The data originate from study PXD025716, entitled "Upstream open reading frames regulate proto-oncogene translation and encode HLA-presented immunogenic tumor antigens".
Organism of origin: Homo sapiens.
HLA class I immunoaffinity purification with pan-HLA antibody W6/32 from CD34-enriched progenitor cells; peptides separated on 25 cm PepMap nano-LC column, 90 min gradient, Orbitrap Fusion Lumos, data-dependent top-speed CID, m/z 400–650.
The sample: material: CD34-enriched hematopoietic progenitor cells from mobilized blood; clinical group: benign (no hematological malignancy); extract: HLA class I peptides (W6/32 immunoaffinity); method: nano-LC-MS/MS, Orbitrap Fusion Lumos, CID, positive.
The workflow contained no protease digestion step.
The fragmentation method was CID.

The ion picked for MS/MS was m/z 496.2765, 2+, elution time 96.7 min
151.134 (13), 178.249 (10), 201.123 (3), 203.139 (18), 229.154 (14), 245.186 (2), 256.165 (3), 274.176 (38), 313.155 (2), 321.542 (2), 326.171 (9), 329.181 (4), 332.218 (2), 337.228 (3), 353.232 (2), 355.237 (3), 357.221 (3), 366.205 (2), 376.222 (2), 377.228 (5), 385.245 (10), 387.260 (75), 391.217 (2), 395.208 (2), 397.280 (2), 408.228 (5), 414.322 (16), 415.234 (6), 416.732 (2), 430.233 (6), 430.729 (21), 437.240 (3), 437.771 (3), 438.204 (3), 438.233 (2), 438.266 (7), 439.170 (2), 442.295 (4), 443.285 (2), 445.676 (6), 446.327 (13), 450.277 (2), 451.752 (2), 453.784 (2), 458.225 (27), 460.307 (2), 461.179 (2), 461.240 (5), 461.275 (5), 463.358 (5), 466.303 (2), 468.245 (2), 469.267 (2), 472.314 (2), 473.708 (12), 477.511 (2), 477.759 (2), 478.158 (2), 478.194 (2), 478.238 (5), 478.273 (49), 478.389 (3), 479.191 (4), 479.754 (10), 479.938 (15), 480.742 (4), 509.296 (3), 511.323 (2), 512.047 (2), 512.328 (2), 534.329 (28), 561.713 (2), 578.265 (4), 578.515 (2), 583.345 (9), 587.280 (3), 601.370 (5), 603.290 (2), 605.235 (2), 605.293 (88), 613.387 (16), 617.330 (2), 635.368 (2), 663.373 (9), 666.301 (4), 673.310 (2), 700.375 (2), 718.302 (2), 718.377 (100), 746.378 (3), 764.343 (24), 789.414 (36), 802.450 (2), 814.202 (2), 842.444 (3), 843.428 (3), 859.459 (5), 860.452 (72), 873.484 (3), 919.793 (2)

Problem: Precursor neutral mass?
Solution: 990.538 Da, the result of (m/z minus 1.00728) times 2.

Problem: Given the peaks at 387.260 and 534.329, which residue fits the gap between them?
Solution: The distance between the peaks is 147.069, which fits the residue mass of phenylalanine (F), 147.068.

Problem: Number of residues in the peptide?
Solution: A total of 9 residues.

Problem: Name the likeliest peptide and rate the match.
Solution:
1. SLQEFLAAL, 0.99

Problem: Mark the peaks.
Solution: 201.12 b2, 203.14 y2, 256.17 y3-H2O, 274.18 y3, 329.18 b3, 387.26 y4, 430.23 a4, 458.23 b4, 461.24 internal EFLA, 534.33 y5, 587.28 b5-H2O, 605.29 b5, 663.37 y6, 718.38 b6, 789.41 b7, 842.44 b8-H2O, 843.43 b8-NH3, 860.45 b8

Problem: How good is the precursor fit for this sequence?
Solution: The mass error is -0.2 ppm, as the calculated m/z is 496.2766.

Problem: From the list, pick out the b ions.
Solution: b2, b3, b4, b5, b6, b7 and b8.

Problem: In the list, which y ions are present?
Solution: y2, y3, y4, y5 and y6.

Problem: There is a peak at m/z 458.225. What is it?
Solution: The annotation at m/z 458.225 is b4, which stands for the first 4 residues (SLQE), charge 1+.